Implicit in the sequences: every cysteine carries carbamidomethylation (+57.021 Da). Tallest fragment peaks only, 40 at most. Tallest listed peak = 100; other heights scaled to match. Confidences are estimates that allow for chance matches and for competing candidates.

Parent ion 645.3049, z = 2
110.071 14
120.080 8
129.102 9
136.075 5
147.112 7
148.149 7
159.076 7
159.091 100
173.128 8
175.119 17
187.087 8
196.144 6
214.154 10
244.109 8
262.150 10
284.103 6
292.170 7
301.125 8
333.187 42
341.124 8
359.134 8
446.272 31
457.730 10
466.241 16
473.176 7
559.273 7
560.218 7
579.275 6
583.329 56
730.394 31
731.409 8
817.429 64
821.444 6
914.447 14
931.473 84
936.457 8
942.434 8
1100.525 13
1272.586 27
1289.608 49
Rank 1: DGWNSFHIASR
Conf.: very strong
Other possibilities: nothing close
Modified residues: none
Elemental formula: C57H80N18O17
Precursor error: +0.3 ppm
Share of listed intensity explained: 75%
Backbone bonds with an ion: 9 of 10
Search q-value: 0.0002
Observed mass: 1288.595 Da
Order taken from the database: D1-G2
Peak labels: 175.119 (y1) | 262.150 (y2) | 333.187 (y3) | 446.272 (y4) | 583.329 (y5) | 292.170 (y5(2+)) | 730.394 (y6) | 817.429 (y7) | 931.473 (y8) | 466.241 (y8(2+)) | 559.273 (y9(2+)) | 359.134 (b3) | 473.176 (b4) | 914.447 (y8-17) | 457.730 (y8-17(2+)) | 1100.525 (y9-17) | 579.275 (y10-17(2+)) | 341.124 (b3-18) | 159.076 (internal-AS) | 244.109 (internal-GW) | 110.071 (immonium H) | 120.080 (immonium F) | 159.091 (immonium W)

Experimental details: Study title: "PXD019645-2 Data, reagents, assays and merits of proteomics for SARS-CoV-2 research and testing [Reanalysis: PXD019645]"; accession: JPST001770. For digestion, trypsin was used. These spectra were measured on Orbitrap Fusion Lumos.